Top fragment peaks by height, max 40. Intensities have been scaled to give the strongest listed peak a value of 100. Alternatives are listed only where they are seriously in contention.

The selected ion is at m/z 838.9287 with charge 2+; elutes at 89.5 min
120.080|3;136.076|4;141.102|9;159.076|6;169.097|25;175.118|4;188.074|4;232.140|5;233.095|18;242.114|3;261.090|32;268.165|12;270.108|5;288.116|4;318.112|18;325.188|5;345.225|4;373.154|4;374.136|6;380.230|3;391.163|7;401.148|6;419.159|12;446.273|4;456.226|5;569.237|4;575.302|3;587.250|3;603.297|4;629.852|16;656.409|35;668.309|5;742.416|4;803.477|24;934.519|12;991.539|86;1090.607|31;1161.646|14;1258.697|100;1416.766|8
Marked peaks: 120.08 imm(F) | 141.10 internal PA-CO | 159.08 internal GT | 169.10 internal PA | 175.12 y1 | 232.14 y2 | 233.10 a2 | 261.09 b2 | 268.17 internal PAV | 318.11 b3 | 325.19 internal PAVG | 345.23 y3 | 391.16 a4 | 401.15 b4-H2O | 419.16 b4 | 446.27 y4 | 456.23 internal PAVGM | 569.24 b6-H2O | 587.25 b6 | 603.30 internal PAVGMF | 629.85 y12++ | 656.41 y6 | 668.31 b7-H2O | 803.48 y7 | 934.52 y8 | 991.54 y9 | 1090.61 y10 | 1161.65 y11 | 1258.70 y12 | 1416.77 y14
Proposed sequence: MEGTPAVGMFPLTLGR, secure, 99%
Modifications: none
Chemical formula: C74H121N19O21S2
Matched intensity: 93%
Backbone bonds with an ion: 13 of 15
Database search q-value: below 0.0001
Protein match: N-acetylmuramoyl-L-alanine amidase (pglyrp2, A0A8P4G1N3)
Residues whose order the peaks leave open: M1-E2, P11-L12

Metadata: The sample is from Dicentrarchus labrax. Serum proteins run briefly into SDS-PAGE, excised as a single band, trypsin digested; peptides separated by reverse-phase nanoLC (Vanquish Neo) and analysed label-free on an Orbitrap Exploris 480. The sample: material: blood serum. The proteins underwent trypsin digestion. The instrument used was Orbitrap Exploris 480.